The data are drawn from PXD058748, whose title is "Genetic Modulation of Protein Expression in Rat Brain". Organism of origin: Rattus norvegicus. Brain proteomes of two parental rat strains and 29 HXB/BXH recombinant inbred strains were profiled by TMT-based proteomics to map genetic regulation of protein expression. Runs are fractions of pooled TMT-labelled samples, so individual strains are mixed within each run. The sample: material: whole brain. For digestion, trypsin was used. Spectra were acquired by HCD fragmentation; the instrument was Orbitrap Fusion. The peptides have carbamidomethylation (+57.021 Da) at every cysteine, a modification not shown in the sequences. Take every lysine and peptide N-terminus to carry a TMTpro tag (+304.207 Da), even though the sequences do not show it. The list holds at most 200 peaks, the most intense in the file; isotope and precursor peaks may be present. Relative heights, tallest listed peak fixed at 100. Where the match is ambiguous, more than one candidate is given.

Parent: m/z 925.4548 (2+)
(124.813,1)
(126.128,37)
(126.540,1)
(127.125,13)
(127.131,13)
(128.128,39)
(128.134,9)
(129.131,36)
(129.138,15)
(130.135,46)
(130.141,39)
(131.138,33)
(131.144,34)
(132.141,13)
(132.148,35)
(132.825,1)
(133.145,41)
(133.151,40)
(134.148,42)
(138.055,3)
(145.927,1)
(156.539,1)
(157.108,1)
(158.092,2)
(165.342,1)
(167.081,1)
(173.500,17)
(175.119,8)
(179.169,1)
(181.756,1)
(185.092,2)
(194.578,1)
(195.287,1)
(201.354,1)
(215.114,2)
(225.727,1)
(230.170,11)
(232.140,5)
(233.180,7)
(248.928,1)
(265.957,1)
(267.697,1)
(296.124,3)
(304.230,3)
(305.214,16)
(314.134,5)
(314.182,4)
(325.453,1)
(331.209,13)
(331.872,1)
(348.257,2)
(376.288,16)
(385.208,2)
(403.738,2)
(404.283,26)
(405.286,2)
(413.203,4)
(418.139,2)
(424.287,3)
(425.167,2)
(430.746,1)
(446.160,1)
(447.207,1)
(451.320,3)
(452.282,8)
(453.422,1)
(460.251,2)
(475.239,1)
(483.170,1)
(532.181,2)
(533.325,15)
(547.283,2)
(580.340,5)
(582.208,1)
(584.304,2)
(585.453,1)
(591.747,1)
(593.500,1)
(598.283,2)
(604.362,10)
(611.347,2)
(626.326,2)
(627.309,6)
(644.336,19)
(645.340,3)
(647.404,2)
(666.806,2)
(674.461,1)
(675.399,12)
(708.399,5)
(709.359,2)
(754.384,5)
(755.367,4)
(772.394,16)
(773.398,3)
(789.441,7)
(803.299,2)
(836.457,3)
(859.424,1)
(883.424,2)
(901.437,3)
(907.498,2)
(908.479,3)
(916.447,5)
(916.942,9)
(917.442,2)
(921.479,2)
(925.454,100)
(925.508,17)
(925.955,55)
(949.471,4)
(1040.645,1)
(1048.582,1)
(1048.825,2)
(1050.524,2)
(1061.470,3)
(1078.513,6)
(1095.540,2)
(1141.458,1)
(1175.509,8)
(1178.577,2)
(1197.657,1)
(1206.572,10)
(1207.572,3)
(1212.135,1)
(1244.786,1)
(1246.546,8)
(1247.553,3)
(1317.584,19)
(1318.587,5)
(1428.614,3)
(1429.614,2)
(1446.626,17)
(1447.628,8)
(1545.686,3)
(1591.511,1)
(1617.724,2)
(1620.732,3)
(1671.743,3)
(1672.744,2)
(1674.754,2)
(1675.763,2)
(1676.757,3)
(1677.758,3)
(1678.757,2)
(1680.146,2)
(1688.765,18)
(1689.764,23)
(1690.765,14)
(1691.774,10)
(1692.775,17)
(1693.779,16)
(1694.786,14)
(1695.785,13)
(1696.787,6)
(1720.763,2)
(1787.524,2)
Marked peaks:
- 126.128: tag reporter
- 127.125: tag reporter
- 127.131: tag reporter
- 128.128: tag reporter
- 128.134: tag reporter
- 129.131: tag reporter
- 129.138: tag reporter
- 130.135: tag reporter
- 130.141: tag reporter
- 131.138: tag reporter
- 131.144: tag reporter
- 132.141: tag reporter
- 132.148: tag reporter
- 133.145: tag reporter
- 133.151: tag reporter
- 134.148: tag reporter
- 157.108: y_1-H2O
- 158.092: y_1-NH3
- 167.081: int. PS-H2O
- 175.119: y_1
- 185.092: int. PS
- 215.114: y_2-NH3
- 232.140: y_2
- 296.124: int. PSE-H2O
- 305.214: cleaved tag
- 314.134: int. PSE
- 314.182: y_3-NH3
- 331.209: y_3
- 376.288: a_1
- 404.283: b_1
- 405.286: b_1 M+1
- 413.203: int. PSEV
- 418.139: int. CEQ
- 460.251: y_4
- 532.181: int. NCEQ
- 533.325: b_2
- 547.283: y_5
- 604.362: b_3
- 626.326: y_6-H2O
- 627.309: y_6-NH3
- 644.336: y_6
- 645.340: y_6 M+1
- 647.404: a_4
- 675.399: b_4
- 754.384: y_7-H2O
- 755.367: y_7-NH3
- 772.394: y_7
- 773.398: y_7 M+1
- 789.441: b_5
- 883.424: y_8-H2O
- 901.437: y_8
- 916.447: precursor-H2O 2+
- 916.942: precursor-NH3 2+
- 917.442: precursor-NH3 2+ M+1
- 921.479: a_6
- 925.454: precursor 2+
- 925.955: precursor 2+ M+1
- 949.471: b_6
- 1050.524: a_7
- 1061.470: y_9
- 1078.513: b_7
- 1175.509: y_10
- 1178.577: a_8
- 1206.572: b_8
- 1207.572: b_8 M+1
- 1246.546: y_11
- 1247.553: y_11 M+1
- 1317.584: y_12
- 1318.587: y_12 M+1
- 1428.614: y_13-H2O
- 1429.614: y_13-H2O M+1
- 1446.626: y_13
- 1447.628: y_13 M+1
What it could be:
#1 VEAANCEQPSEVGR	0.99
Formula: C69[13C]7H125N21[15N]2O28S; Theoretical neutral mass: 1848.8961 Da; Error: -0.6 ppm; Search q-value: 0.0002; Observed mass: 1848.895 Da